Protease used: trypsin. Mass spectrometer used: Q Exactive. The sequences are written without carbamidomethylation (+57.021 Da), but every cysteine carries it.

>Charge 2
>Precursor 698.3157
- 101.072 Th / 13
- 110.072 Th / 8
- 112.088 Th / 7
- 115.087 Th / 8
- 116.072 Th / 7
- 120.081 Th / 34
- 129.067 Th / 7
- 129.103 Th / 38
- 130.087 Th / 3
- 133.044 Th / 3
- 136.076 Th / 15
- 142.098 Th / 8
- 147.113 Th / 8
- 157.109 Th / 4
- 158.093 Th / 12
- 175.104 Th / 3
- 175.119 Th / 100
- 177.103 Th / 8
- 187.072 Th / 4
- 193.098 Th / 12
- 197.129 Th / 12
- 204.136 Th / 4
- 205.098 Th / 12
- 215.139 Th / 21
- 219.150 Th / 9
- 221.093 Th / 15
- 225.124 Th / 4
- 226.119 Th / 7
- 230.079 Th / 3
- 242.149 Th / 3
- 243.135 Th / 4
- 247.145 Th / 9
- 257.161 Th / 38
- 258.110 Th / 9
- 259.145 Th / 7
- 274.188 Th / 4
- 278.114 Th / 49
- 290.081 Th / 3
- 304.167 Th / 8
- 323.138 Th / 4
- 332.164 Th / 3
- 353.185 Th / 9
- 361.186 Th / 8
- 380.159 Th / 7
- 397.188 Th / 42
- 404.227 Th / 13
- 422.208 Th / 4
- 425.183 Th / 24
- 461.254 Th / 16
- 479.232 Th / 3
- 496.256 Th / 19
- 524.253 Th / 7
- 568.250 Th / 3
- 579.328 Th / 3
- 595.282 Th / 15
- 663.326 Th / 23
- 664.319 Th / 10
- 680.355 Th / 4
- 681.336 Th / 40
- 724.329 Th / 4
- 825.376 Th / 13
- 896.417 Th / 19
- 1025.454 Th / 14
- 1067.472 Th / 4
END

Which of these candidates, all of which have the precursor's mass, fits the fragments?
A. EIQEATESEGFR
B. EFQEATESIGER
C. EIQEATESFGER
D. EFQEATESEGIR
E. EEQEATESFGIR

EIQEATESFGER, candidate C. The number of matched b and y ions is 7 for A, 3 for B, 9 for C, 1 for D and 2 for E.

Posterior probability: 90%
Identified fragments: y1 175.119, y2 304.167, y3 361.186, y5 595.282, y6 724.329, y7 825.376, y8 896.417, y9 1025.454, b2 243.135, y1-H2O 157.109, y1-NH3 158.093, y10-H2O 2+ 568.250, b2-H2O 225.124, b3-H2O 353.185, a2 215.139, immonium Q 101.072, immonium R-NH3 112.088, immonium F 120.081